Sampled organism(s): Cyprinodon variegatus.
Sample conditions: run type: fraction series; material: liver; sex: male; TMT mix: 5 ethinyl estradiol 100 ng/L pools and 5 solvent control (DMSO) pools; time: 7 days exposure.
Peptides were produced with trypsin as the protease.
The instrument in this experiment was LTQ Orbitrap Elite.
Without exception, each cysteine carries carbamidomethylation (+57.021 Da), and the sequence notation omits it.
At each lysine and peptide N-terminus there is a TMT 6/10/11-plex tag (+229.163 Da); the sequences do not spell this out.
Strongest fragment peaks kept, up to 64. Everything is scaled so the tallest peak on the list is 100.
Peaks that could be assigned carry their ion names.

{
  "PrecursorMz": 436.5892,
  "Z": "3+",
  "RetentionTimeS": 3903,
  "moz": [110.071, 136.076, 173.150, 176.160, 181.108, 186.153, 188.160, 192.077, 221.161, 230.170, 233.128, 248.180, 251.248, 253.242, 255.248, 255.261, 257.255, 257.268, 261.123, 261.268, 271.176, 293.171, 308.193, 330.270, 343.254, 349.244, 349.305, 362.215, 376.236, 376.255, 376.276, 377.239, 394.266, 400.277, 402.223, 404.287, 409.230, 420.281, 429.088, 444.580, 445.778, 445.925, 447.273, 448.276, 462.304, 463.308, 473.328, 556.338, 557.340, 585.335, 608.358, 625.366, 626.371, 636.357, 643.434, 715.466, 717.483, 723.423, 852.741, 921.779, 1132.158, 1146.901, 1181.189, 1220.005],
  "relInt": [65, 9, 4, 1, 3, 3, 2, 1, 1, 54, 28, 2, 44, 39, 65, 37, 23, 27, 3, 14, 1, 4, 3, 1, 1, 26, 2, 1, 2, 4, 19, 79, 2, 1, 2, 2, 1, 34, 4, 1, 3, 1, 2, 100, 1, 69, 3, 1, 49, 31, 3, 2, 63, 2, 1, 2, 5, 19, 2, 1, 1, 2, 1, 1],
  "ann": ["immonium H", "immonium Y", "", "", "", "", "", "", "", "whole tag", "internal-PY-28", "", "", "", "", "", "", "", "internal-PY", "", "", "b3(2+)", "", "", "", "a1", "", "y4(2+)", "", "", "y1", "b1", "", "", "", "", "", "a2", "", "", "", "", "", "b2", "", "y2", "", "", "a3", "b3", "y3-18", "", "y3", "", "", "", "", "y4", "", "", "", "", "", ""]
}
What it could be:
  FAHPYSK, high, 99%
Elemental formula: C57[13C]8H96N12[15N]2O14 | Matched intensity: 67% | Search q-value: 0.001 | Observed mass: 1306.746 Da | Residues whose order the peaks leave open: none